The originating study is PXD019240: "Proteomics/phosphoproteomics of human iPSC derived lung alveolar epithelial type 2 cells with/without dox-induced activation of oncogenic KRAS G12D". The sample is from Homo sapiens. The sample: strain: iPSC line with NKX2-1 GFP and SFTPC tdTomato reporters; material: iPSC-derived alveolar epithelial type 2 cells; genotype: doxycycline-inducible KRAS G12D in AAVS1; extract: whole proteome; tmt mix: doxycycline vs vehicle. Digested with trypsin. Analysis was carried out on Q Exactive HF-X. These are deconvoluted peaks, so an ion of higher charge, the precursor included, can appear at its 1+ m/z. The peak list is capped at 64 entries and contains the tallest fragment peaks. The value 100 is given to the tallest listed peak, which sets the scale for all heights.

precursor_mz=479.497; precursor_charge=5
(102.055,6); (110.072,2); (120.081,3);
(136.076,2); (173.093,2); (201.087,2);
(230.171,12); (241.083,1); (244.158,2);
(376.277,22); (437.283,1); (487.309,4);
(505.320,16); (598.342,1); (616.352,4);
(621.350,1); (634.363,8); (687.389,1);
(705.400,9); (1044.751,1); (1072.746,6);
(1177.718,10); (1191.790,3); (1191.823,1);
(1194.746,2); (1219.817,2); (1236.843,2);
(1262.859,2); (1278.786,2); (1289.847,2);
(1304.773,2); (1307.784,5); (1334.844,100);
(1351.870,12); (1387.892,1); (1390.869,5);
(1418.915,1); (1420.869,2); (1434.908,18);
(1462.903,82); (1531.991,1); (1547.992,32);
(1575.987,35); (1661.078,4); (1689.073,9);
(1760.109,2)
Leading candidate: [TMT6plex]-QK[TMT6plex]K[TMT6plex]FDQLLAEEK[TMT6plex]
Chance of being right: 0.99
Runners-up: none
Bond coverage: 9 of 11
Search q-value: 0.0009
Residues the ladder does not order: Q1-K3
Peak assignments: {"376.277": "y1", "505.320": "y2", "634.363": "y3", "705.400": "y4", "1072.746": "b3", "1219.817": "b4", "1334.844": "b5", "1462.903": "b6", "1575.987": "b7", "1689.073": "b8", "1760.109": "b9", "487.309": "y2-H2O", "244.158": "y2-H2O^2", "616.352": "y3-H2O", "687.389": "y4-H2O", "1044.751": "a3", "1191.823": "a4", "1434.908": "a6", "1547.992": "a7", "1661.078": "a8", "173.093": "internal AE-CO", "201.087": "internal AE", "102.055": "Imm-E", "120.081": "Imm-F", "230.171": "intact tag"}